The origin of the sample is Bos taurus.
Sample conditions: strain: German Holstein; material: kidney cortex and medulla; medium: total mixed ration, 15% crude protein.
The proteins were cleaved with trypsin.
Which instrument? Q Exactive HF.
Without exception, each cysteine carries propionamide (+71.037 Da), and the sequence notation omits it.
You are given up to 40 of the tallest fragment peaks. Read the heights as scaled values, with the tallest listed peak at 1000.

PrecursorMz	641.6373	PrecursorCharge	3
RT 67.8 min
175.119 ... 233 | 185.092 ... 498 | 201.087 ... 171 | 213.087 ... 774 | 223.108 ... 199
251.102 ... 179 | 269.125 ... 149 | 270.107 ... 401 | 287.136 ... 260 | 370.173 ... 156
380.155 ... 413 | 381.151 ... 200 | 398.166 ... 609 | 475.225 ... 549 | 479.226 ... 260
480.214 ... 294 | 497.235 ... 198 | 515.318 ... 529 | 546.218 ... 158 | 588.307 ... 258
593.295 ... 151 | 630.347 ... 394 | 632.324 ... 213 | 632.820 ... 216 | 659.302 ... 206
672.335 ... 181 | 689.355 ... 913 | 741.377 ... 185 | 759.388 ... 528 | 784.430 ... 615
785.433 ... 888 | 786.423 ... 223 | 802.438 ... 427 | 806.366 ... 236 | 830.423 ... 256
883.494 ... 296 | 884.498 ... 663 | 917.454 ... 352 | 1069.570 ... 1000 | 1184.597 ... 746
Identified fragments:
  515.318 y5
  630.347 y6 +D
  759.388 y7 +E
  830.423 y8 +A
  917.454 y9 +S
  659.302 b5
  806.366 b6 +F
  741.377 y7-H2O
Candidate peptides:
#1 LPW[Dioxidation]TEFAESAEDGPTIK (35%)
Neutral mass: 1921.890 Da